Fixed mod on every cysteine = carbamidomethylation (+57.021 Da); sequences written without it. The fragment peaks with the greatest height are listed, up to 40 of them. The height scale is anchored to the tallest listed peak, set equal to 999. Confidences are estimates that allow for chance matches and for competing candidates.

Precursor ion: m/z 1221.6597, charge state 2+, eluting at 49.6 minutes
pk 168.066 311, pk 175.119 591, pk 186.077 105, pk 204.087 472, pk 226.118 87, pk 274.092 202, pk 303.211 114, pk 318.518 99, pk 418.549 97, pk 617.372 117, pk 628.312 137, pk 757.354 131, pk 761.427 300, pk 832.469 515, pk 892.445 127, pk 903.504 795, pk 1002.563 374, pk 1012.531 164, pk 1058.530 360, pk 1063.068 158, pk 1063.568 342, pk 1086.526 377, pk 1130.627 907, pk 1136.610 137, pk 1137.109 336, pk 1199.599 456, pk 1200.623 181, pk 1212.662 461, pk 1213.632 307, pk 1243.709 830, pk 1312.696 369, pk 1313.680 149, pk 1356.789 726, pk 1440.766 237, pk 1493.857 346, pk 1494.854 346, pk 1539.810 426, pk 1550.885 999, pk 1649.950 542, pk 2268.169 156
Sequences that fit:
1. VAFTGSTEVGHLIQVAAGSSNLKR (prob. 99%)
Modifications: none | Formula: C106H176N32O34 | Monoisotopic mass: 2441.3027 Da | Error: +0.9 ppm | Intensity explained: 84% | Bond coverage: 16 of 23 | Protein's organism: Mus musculus
Marked peaks: 175.119 = y1, 303.211 = y2, 617.372 = y5, 761.427 = y7, 832.469 = y8, 892.445 = b9, 903.504 = y9, 1002.563 = y10, 1012.531 = y20²⁺, 1058.530 = a11, 1063.068 = y21²⁺, 1063.568 = y21²⁺+i, 1086.526 = b11, 1130.627 = y11, 1136.610 = y22²⁺, 1137.109 = y22²⁺+i, 1199.599 = b12, 1212.662 = prec-H2O²⁺, 1243.709 = y12, 1312.696 = b13, 1356.789 = y13, 1440.766 = b14, 1493.857 = y14, 1494.854 = y14+i, 1539.810 = b15, 1550.885 = y15, 1649.950 = y16, 2268.169 = b23

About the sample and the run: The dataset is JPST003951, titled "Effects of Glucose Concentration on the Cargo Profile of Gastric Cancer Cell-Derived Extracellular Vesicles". Organism(s): Mus musculus. Sample conditions: strain: GAN-KP gastric cancer cells; material: extracellular vesicles from conditioned medium. Enzymatic digestion was performed using trypsin. Data acquired on Q Exactive.